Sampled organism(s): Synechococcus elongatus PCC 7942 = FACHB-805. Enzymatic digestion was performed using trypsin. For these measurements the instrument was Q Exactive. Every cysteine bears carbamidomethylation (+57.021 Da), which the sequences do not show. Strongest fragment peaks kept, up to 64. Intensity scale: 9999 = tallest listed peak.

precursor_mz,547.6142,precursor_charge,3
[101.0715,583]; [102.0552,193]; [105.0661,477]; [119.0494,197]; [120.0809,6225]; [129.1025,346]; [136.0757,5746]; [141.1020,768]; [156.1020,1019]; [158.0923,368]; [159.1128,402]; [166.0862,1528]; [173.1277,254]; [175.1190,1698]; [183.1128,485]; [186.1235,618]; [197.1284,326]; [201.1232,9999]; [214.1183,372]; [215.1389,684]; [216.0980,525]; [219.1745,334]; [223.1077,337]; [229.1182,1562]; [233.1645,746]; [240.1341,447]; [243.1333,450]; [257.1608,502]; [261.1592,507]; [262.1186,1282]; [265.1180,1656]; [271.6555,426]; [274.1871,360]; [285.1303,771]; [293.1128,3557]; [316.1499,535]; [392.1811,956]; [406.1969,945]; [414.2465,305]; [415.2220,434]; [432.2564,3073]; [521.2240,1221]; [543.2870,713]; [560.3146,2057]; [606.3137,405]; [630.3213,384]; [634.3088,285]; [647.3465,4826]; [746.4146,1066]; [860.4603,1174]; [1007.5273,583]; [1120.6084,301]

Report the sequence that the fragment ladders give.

With a charge of 3+, the precursor at m/z 547.6142 amounts to 1639.821 Da as a neutral molecule.

Series: y; read from: C-terminus; start: water plus a proton (19.018):
y1 175.1190: +156.1012 = R
y2 274.1871: +99.0681 = V
y4 432.2564: +158.0693 = a gap consistent with A + S, or G + T
y5 560.3146: +128.0582 = Q
y6 647.3465: +87.0319 = S
y7 746.4146: +99.0681 = V
y8 860.4603: +114.0457 = N
y9 1007.5273: +147.0670 = F
y10 1120.6084: +113.0811 = L/I
Remainder from the last y ion to MH+: 520.22 = an open gap

b series, N-terminal end first, starting from the mass of a proton (1.007):
b2 229.1182: +228.1109 = a gap consistent with D + L/I, or E + V, or M + P
b3 392.1811: +163.0629 = Y
b4 521.2240: +129.0429 = E
b5 634.3088: +113.0848 = L/I

These singly charged ions give only part of the sequence: [228.1109]YELFNVSQ[158.0693]VR. L stands for leucine or isoleucine, which have the same mass.

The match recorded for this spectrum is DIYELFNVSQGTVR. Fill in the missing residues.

The gap of 228.1109 is DI, calculated 228.111.
The gap of 158.0693 is GT, calculated 158.069.
The peptide's calculated mass is 1639.821 Da.

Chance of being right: 99%
Fragment annotation:
- immonium Q, 101.0715
- immonium E, 102.0552
- immonium F, 120.0809
- immonium Y, 136.0757
- y1-NH3+, 158.0923
- y1+, 175.1190
- internal NV-CO, 186.1235
- a2+, 201.1232
- internal NV, 214.1183
- internal EL-CO, 215.1389
- internal SQ, 216.0980
- b2+, 229.1182
- internal LF-CO, 233.1645
- internal EL, 243.1333
- y2-NH3+, 257.1608
- internal LF, 261.1592
- internal FN, 262.1186
- internal YE-CO, 265.1180
- y5-H2O++, 271.6555
- y2+, 274.1871
- internal YE, 293.1128
- b3+, 392.1811
- internal IYE, 406.1969
- y4-H2O+, 414.2465
- y4+, 432.2564
- b4+, 521.2240
- y5-NH3+, 543.2870
- y5+, 560.3146
- a5+, 606.3137
- y6-NH3+, 630.3213
- b5+, 634.3088
- y6+, 647.3465
- y7+, 746.4146
- y8+, 860.4603
- y9+, 1007.5273
- y10+, 1120.6084